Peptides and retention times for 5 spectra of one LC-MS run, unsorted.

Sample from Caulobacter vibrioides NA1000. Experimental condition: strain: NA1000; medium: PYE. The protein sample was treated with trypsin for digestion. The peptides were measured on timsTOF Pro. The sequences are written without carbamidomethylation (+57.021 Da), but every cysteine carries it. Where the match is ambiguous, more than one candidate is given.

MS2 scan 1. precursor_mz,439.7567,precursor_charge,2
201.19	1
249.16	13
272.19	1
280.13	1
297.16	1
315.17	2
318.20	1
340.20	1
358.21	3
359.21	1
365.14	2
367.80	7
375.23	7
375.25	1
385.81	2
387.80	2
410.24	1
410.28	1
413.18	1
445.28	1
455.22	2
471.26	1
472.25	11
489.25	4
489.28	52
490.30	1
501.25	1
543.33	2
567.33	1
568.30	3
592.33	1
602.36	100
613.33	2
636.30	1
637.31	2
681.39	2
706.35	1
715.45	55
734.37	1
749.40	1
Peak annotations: 249.16 a2, 297.16 int. INS-H2O, 315.17 int. INS, 358.21 y3-NH3, 375.23 y3, 471.26 y4-H2O, 472.25 y4-NH3, 489.28 y4, 602.36 y5, 715.45 y6
Top hit: YLINSLR
Match probability: 0.99
Elution time: 28.2 minutes

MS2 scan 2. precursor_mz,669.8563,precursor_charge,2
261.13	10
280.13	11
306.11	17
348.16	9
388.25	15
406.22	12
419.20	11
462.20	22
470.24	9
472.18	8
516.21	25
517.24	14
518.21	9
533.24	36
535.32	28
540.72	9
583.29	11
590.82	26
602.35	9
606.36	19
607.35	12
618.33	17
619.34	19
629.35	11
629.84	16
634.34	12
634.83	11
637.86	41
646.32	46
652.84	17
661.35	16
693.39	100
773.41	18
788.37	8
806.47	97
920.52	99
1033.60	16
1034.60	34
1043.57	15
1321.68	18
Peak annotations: 306.11 b3, 348.16 int. SM[+15.9949]L, 388.25 y3, 419.20 b4, 462.20 int. SM[+15.9949]LN, 516.21 b5-NH3, 533.24 b5, 535.32 y4, 590.82 y10 2+, 606.36 y5, 618.33 a6, 634.34 y11 2+, 637.86 precursor-CH4SO 2+, 646.32 b6, 693.39 y6, 806.47 y7, 920.52 y8, 1033.60 y9
Top hit: ASM[+15.9949]LNISAFQLK
Match probability: 0.99
Elution time: 39.2 minutes

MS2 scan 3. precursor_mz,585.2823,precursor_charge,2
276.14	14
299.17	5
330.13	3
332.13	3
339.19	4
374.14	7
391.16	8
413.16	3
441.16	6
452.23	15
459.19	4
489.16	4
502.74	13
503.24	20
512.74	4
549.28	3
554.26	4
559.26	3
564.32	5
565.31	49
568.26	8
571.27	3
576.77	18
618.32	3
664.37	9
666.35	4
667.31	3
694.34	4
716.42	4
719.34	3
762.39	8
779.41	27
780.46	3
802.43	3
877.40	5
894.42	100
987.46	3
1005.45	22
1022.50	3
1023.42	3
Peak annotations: 276.14 b2, 330.13 int. DDV, 374.14 b3-NH3, 391.16 b3, 452.23 y3, 489.16 b4-NH3, 502.74 y8-H2O 2+, 503.24 y8-NH3 2+, 565.31 y4, 576.77 precursor-NH3 2+, 664.37 y5, 779.41 y6, 877.40 y7-NH3, 894.42 y7, 1005.45 y8-NH3, 1022.50 y8
Top hit: FQDDVLNYR
Match probability: 0.99
Elution time: 29.0 minutes

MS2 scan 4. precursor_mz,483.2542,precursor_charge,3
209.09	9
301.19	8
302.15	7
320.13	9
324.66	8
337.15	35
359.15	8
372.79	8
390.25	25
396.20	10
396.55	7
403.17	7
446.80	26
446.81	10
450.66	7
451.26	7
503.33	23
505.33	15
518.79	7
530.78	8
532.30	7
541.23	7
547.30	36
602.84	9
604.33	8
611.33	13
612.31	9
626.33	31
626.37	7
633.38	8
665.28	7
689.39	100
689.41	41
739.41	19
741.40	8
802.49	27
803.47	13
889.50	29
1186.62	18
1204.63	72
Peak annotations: 209.09 b2-H2O, 337.15 b3-H2O, 390.25 y3, 503.33 y4, 518.79 y9 2+, 541.23 b5-H2O, 547.30 y10 2+, 611.33 y11 2+, 689.39 y6, 889.50 y8, 1204.63 y11-NH3
Top hit: EPQGFSLGEISKR
Match probability: 0.99
Elution time: 28.4 minutes

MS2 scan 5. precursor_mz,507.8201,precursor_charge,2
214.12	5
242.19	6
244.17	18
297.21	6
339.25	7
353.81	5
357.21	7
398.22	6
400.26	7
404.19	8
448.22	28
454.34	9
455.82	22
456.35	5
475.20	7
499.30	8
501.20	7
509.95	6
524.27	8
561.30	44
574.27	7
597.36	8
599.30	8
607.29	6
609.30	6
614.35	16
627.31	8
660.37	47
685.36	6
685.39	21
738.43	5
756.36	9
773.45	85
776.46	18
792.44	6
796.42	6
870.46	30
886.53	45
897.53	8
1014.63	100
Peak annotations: 242.19 b2, 448.22 y4, 454.34 b4, 499.30 precursor-NH3 2+, 561.30 y5, 660.37 y6, 773.45 y7, 886.53 y8, 1014.63 precursor
Top hit: KLIVLSEGR
Match probability: 0.99
Elution time: 21.8 minutes